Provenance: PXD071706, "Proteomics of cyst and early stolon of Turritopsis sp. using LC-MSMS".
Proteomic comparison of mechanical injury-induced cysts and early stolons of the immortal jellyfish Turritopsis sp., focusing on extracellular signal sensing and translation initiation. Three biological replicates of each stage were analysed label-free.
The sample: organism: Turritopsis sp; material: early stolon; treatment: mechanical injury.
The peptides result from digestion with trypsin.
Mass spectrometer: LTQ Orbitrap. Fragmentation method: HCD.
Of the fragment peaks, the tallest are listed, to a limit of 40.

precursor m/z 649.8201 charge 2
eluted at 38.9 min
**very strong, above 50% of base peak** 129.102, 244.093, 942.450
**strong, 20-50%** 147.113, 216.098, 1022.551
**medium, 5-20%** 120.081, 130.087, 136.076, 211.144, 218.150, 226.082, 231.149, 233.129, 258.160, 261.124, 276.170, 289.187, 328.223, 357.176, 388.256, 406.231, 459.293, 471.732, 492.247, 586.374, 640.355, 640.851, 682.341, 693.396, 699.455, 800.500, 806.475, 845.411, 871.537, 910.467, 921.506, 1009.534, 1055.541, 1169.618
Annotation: {"147.113": "y1+ +K", "218.150": "y2+ +A", "406.231": "y4+ +TS", "682.341": "y6+ +FE", "845.411": "y7+ +Y", "942.450": "y8+ +P", "471.732": "y8++", "1055.541": "y9+ +I", "244.093": "b2+ +NE", "357.176": "b3+ +I", "129.102": "y1-H2O+", "130.087": "y1-NH3+", "226.082": "b2-H2O+", "216.098": "a2+", "211.144": "IP internal", "233.129": "PY-CO internal", "261.124": "PY internal", "120.081": "imm(F)", "136.076": "imm(Y)"}
Rank 1: NEIPYFETSAK, 99%
Mods: none | Calculated monoisotopic mass: 1297.6190 Da | Share of listed intensity explained: 63% | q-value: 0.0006 | Residues the ladder does not order: N1-E2, F6-E7, T8-S9